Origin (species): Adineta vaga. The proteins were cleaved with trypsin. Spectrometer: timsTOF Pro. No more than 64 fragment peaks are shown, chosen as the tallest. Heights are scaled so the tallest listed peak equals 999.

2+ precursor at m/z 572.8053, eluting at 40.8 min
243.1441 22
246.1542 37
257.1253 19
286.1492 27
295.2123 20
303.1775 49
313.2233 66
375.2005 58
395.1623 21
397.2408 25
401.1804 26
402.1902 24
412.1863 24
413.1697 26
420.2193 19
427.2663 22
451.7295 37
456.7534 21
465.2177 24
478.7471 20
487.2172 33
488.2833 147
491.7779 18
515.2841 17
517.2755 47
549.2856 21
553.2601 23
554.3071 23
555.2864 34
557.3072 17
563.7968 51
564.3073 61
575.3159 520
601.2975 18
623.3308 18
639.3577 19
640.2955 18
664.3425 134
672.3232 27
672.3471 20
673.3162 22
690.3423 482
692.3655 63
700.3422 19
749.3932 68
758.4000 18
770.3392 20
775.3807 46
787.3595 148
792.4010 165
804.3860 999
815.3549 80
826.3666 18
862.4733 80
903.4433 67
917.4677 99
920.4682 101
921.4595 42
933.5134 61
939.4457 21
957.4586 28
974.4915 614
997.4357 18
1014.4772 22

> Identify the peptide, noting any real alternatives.
GLGLNDSLEAR
Confidence: very strong

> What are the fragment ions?
246.1542 is y2; 375.2005 is y3; 488.2833 is y4; 575.3159 is y5; 690.3423 is y6; 804.3860 is y7; 917.4677 is y8; 974.4915 is y9; 557.3072 is y5-H2O; 673.3162 is y6-NH3; 787.3595 is y7-NH3; 957.4586 is y9-NH3; 478.7471 is y9-H2O^2; 553.2601 is b6-NH3; 640.2955 is b7-NH3; 563.7968 is precursor-H2O^2